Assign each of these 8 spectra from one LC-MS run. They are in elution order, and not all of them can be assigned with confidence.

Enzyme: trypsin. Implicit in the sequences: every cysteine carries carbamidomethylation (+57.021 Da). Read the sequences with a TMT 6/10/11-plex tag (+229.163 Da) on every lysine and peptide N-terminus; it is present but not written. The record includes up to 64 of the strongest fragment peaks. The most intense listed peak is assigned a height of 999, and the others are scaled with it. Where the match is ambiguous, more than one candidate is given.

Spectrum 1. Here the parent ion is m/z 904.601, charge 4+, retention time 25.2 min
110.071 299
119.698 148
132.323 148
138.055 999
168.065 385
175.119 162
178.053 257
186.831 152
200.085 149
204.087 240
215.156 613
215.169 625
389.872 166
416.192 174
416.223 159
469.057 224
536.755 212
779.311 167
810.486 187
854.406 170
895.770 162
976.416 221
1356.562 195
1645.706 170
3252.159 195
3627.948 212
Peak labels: none made
Proposed peptide: no confident match

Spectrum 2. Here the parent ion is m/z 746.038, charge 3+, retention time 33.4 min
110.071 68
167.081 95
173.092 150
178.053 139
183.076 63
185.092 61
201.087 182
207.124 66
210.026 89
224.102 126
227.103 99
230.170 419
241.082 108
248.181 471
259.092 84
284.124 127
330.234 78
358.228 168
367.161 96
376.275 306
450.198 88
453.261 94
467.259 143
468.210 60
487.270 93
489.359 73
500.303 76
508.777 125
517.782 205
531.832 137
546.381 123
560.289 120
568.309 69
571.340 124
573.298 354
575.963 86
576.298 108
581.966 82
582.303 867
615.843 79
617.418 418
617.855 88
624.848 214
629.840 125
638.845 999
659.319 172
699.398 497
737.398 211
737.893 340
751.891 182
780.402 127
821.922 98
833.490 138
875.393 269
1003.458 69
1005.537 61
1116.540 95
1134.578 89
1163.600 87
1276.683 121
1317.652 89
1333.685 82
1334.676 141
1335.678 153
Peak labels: none made
Proposed peptide: not identified

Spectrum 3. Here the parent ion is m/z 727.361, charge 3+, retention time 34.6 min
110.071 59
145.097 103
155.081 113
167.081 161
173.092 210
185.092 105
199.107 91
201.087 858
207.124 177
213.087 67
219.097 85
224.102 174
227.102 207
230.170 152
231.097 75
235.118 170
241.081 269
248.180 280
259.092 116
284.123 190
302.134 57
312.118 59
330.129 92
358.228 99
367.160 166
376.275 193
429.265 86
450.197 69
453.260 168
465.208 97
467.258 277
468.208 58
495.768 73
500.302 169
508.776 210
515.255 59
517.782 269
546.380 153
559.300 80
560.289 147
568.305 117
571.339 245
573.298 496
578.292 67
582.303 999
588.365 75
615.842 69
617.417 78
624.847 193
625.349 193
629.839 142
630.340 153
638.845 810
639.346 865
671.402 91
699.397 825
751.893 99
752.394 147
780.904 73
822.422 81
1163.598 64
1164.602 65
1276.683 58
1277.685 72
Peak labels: none made
Proposed peptide: unknown

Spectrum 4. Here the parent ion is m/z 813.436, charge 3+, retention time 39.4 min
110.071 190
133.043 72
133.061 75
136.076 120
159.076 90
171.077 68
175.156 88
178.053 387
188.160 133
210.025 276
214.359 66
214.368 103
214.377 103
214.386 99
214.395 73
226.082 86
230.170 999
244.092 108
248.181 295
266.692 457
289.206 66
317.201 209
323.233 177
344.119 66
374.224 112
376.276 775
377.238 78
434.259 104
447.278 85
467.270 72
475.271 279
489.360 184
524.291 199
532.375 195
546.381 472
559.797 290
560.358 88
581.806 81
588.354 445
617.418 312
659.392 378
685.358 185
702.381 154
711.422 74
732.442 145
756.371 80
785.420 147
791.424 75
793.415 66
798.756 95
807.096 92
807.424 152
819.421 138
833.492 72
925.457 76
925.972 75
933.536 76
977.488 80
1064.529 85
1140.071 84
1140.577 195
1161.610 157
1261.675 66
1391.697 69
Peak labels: none made
Proposed peptide: no confident match

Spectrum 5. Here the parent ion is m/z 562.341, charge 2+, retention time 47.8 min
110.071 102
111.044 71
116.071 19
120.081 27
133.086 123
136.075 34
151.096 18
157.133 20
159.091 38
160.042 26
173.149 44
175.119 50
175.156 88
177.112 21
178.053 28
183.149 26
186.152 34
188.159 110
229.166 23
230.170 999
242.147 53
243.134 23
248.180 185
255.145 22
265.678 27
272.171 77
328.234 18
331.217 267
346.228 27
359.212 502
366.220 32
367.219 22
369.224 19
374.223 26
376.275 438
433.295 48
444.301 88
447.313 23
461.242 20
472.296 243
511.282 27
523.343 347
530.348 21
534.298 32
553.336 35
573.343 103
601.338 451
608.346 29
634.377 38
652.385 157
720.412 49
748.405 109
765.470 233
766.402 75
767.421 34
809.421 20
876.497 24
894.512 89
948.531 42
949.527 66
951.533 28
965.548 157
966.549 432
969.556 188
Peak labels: none made
Proposed peptide: unidentified

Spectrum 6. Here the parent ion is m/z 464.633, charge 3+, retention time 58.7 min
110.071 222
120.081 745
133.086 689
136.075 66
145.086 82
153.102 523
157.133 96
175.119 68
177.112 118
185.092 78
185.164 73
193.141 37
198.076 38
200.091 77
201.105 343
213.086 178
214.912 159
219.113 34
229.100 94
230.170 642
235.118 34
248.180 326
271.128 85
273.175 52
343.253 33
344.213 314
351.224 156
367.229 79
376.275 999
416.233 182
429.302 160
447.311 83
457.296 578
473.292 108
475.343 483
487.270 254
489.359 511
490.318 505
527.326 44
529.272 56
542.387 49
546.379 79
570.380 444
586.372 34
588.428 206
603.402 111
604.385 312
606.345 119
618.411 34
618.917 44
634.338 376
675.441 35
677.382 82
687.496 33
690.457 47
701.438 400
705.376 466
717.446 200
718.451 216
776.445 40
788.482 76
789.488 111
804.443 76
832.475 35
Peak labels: none made
Proposed peptide: no peptide assigned
Part of the spectrum fits: ADAFAVIVK/3 at m/z 464.63, with 376.275 y1 | 416.233 b2 | 475.343 y2 | 487.270 b3 | 588.428 y3 | 634.338 b4 | 687.496 y4 | 705.376 b5 | 804.443 b6

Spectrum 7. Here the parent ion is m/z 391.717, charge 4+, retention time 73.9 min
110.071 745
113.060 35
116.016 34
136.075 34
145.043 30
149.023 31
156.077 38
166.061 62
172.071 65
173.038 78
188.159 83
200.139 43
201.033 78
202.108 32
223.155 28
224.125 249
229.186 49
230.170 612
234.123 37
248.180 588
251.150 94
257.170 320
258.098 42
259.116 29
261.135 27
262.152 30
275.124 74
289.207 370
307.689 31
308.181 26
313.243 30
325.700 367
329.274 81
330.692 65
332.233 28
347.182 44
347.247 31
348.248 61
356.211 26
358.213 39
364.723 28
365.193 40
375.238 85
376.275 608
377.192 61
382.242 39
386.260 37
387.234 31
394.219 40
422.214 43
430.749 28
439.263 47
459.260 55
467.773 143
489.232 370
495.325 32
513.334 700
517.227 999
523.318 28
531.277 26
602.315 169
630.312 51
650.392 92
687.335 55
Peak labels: 376.275 y1 +K | 513.334 y2 +H | 257.170 y2++ | 330.692 y3++ +M(ox) | 459.260 y5++ +TR | 602.315 y8++ +SQA | 495.325 y2-H2O | 630.312 b4-NH3 | 110.071 immonium H | 230.170 tag ion
Proposed peptide: MSQATRM(ox)HK
Conf.: 35%

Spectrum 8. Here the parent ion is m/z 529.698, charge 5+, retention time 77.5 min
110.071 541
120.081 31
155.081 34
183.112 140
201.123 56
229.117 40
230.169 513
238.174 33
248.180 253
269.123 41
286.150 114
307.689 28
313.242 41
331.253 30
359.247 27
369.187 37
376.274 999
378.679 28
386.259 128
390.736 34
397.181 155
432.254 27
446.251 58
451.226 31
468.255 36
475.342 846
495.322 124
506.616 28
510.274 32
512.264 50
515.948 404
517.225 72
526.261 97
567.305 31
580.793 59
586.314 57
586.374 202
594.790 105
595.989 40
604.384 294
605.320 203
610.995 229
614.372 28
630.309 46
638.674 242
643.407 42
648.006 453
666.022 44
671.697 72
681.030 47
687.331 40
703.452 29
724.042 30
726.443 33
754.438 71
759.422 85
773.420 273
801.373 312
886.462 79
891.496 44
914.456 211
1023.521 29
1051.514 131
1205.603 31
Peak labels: none made
Proposed peptide: none found